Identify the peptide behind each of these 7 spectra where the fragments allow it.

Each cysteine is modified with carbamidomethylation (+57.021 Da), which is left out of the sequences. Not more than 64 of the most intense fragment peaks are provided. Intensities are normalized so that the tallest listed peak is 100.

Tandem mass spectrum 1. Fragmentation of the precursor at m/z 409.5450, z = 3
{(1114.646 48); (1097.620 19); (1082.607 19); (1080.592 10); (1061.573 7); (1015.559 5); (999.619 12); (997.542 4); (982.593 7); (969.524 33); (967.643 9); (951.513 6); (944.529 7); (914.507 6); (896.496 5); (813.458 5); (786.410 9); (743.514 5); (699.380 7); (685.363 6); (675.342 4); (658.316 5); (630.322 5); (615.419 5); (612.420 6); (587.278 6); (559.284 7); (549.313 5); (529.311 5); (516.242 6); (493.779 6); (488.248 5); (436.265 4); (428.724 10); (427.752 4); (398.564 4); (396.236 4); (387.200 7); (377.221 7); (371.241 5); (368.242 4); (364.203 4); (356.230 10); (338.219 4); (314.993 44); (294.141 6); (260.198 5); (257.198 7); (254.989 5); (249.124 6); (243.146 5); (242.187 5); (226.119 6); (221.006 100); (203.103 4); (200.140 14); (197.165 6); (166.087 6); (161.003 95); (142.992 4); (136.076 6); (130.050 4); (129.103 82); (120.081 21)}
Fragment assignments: y1 166.087; b3 387.200; b4 516.242; b5 587.278; b5++ 294.141; b6 658.316; b7 786.410; b8 914.507; y2-CH4SO 249.124; y3-CH4SO 377.221; y9-CH4SO 1061.573; b8-H2O 896.496; b9-CH4SO 997.542; a2 203.103; a4 488.248; a5 559.284; a6 630.322; imm F 120.081
Call: TEREAAKKM[Oxidation]F
Assignment confidence: 90%
Residues whose order the peaks leave open: T1-R3

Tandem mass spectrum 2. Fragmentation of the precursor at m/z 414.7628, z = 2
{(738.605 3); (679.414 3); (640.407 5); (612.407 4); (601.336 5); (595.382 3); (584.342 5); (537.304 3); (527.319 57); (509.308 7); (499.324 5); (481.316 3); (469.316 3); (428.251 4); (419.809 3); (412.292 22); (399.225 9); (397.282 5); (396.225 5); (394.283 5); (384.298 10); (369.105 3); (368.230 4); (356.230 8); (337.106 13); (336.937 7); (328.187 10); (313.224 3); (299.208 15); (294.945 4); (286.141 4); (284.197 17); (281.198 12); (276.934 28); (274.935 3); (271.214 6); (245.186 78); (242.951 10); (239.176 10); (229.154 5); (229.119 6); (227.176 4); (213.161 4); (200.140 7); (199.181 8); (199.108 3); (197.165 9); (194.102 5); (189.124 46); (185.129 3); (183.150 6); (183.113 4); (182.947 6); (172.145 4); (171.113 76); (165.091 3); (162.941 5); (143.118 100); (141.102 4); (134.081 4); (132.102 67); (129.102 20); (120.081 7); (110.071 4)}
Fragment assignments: y1 132.102; y2 189.124; b2 200.140; b3 299.208; b4 412.292; b5 527.319; b6 640.407; y2-H2O 171.113; y3-H2O 284.197; y4-H2O 399.225; b2-NH3 183.113; b3-H2O 281.198; b4-H2O 394.283; b5-H2O 509.308; b7-H2O 679.414; a2 172.145; a3 271.214; a4 384.298; a5 499.324; a6 612.407; int DIG 286.141; int VLD 328.187
Call: KAVLDIGL
Assignment confidence: 95%
Residues whose order the peaks leave open: K1-A2

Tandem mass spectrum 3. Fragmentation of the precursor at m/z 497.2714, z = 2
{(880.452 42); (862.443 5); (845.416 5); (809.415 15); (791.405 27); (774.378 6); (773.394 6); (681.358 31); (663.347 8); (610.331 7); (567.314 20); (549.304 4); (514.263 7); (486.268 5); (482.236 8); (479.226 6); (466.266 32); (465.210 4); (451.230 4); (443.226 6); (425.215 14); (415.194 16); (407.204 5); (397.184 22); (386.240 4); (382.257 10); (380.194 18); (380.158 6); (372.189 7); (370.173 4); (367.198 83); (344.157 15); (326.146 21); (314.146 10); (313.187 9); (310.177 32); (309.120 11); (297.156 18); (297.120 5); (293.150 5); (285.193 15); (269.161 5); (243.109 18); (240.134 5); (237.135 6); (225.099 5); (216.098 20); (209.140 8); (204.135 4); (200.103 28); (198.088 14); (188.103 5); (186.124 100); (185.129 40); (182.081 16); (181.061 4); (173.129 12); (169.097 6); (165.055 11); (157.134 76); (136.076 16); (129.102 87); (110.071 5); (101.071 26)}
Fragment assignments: y1 182.081; y2 310.177; y3 367.198; y4 466.266; y5 567.314; y6 681.358; y7 809.415; y8 880.452; b2 185.129; b3 313.187; y2-NH3 293.150; y5-H2O 549.304; y6-H2O 663.347; y7-H2O 791.405; y8-H2O 862.443; a2 157.134; a3 285.193; int GK 186.124; int NT-CO 188.103; int NT-H2O 198.088; int AQ 200.103; int NT 216.098; int QN 243.109; int AQN 314.146; int QNT-H2O 326.146; int QNT 344.157; int NTVG 372.189; int TVGK 386.240; int AQNT 415.194; int QNTV 443.226; imm Q 101.071; imm Y 136.076
Call: IAQNTVGKY
Assignment confidence: 99%
Residues whose order the peaks leave open: none

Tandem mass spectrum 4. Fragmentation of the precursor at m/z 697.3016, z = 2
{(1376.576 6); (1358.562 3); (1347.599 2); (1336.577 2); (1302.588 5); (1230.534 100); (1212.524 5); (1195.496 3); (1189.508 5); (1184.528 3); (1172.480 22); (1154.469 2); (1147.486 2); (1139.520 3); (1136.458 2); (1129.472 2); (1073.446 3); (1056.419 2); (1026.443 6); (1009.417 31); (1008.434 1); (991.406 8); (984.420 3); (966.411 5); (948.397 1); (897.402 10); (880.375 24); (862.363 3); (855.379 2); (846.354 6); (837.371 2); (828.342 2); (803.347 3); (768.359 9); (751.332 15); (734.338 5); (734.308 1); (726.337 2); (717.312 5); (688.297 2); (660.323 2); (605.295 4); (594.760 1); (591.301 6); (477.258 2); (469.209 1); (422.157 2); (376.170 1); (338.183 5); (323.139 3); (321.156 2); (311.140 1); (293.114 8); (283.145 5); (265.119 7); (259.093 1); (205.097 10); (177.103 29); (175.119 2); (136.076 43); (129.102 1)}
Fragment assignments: y2 338.183; y5 768.359; y6 897.402; y7 1026.443; y8 1189.508; y9 1336.577; b2 205.097; b8 1056.419; b9 1212.524; y2-NH3 321.156; y3-NH3 477.258; y4-NH3 591.301; y5-NH3 751.332; y5-NH3++ 376.170; y6-NH3 880.375; y7-H2O 1008.434; y7-NH3 1009.417; y8-NH3 1172.480; b9-NH3 1195.496; a2 177.103; a9 1184.528; parent-H2O++ 688.297; int EE 259.093; int YE-CO 265.119; int FY-CO 283.145; int YE 293.114; int FY 311.140; int YEE 422.157; imm Y 136.076
Call: GFYEECNRRY
Assignment confidence: 99%
Residues whose order the peaks leave open: C6-R8

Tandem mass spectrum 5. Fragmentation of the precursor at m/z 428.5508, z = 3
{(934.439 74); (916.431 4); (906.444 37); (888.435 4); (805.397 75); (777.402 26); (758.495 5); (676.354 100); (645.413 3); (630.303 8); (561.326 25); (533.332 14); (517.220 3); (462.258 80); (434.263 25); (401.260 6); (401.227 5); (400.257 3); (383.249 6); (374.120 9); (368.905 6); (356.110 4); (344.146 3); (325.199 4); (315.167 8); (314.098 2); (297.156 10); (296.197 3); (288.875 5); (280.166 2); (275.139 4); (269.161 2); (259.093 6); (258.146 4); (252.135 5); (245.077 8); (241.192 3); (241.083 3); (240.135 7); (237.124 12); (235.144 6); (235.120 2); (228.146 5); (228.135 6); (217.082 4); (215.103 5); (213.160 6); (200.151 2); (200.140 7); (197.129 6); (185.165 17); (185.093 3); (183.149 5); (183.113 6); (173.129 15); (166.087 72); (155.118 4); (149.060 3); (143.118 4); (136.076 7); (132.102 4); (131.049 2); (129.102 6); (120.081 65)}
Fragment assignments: y1 166.087; y2 237.124; b2 228.146; b3 325.199; b4 462.258; b5 561.326; b6 676.354; b7 805.397; b8 934.439; b8-H2O 916.431; a2 200.151; a4 434.263; a5 533.332; a7 777.402; a8 906.444; int VD 215.103; int DE-CO 217.082; int PH 235.120; int EE-H2O 241.083; int DE 245.077; int EE 259.093; int VDE 344.146; int DEE-H2O 356.110; int DEE 374.120; imm F 120.081
Call: RAPHVDEEIAF
Assignment confidence: 99%
Residues whose order the peaks leave open: R1-A2

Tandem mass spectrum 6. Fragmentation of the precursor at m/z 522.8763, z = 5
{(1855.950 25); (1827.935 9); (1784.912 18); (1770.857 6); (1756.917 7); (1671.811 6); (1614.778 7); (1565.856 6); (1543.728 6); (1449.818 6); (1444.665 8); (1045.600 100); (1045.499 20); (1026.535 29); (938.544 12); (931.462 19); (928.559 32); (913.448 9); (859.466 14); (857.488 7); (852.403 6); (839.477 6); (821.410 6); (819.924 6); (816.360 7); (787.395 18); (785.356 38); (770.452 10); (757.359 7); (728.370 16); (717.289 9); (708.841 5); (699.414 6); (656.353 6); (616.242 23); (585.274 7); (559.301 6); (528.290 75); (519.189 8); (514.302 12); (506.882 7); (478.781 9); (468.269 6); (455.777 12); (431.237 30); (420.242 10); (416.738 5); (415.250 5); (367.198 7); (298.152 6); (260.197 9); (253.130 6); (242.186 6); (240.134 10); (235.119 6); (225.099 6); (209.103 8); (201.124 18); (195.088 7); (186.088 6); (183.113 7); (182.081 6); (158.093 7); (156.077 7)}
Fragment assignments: y4 431.237; y5 528.290; y7 656.353; b2 242.186; b15 1784.912; b16 1855.950; y1-NH3 158.093; y17-NH3 1770.857; b14-H2O++ 819.924; a15 1756.917
Call: IKVPRDNKEREGM[Oxidation]SQAVGAPGAQR
Assignment confidence: 85%
Residues whose order the peaks leave open: I1-K2, V3-Q15, G18-A19, G21-R24

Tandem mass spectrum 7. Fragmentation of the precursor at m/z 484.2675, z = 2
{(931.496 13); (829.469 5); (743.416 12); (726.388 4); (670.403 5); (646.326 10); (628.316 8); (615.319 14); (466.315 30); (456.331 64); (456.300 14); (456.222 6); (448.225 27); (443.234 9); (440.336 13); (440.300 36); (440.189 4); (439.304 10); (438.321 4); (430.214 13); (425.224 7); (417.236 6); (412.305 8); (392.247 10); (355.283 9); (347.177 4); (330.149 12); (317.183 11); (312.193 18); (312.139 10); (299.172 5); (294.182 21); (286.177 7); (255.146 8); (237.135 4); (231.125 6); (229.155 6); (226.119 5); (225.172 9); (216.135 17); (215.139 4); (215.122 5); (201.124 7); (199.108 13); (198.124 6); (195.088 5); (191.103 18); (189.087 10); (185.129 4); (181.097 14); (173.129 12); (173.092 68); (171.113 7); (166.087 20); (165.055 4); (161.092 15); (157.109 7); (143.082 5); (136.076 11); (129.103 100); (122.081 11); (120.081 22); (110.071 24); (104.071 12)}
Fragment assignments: none
Call: unassigned

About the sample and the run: Sampled organism(s): Caenorhabditis elegans. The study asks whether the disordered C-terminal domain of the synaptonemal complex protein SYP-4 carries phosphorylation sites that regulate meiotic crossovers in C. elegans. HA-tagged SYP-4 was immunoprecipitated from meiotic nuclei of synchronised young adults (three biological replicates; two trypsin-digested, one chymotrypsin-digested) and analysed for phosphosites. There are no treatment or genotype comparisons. The enzyme used for digestion was chymotrypsin.